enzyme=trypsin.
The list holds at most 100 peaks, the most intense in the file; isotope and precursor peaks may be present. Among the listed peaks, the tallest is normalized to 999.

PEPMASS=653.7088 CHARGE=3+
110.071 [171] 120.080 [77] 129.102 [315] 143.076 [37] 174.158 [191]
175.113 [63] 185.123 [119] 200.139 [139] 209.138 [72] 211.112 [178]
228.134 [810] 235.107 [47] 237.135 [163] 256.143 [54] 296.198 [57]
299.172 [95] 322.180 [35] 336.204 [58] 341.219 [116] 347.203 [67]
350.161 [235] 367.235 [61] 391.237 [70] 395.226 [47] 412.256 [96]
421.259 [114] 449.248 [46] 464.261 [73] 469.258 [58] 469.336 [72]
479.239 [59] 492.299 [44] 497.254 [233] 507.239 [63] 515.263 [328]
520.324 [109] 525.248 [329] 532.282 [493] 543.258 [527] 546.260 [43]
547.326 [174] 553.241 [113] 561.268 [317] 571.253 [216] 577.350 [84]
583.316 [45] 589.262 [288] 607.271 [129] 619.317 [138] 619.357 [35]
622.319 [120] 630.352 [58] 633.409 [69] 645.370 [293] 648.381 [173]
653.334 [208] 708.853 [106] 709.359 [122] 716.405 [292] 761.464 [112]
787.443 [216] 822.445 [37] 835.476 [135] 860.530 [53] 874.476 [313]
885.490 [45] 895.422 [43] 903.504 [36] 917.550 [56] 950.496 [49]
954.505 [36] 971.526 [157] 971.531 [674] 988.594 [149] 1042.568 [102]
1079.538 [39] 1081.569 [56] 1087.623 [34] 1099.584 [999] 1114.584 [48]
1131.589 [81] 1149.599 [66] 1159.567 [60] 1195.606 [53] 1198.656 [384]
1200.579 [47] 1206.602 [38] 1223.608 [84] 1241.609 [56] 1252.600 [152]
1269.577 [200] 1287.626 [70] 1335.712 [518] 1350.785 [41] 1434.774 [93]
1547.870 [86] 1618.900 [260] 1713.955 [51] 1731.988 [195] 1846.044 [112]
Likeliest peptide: LNIAIVHVGAPSAALNAATR
Confidence in the match: very strong, 99%
Formula: C86H147N27O25
Calculated mass: 1958.1061 Da
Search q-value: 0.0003
Peak identities:
y12: 1099.58
b2: 228.13
y14: 1335.71
y5: 532.28
y13: 1198.66
y5-NH3: 515.26
y9: 874.48
y6: 645.37
y7: 716.41
y17: 1618.90
y8: 787.44
y18: 1731.99
b2-NH3: 211.11
imm H: 110.07
internal-VH: 237.14
y10: 971.53
b10: 988.59
a2: 200.14
b3: 341.22
internal-AIVH: 421.26
b7: 761.46
y19: 1846.04
y11: 1042.57
b4: 412.26
internal-NIA: 299.17
y15: 1434.77
y16: 1547.87
internal-VH-CO: 209.14
y3: 347.20
internal-VHV: 336.20
y12-H2O: 1081.57
b9: 917.55
b8: 860.53
y18-H2O: 1713.96
b4-NH3: 395.23
y10-NH3: 954.51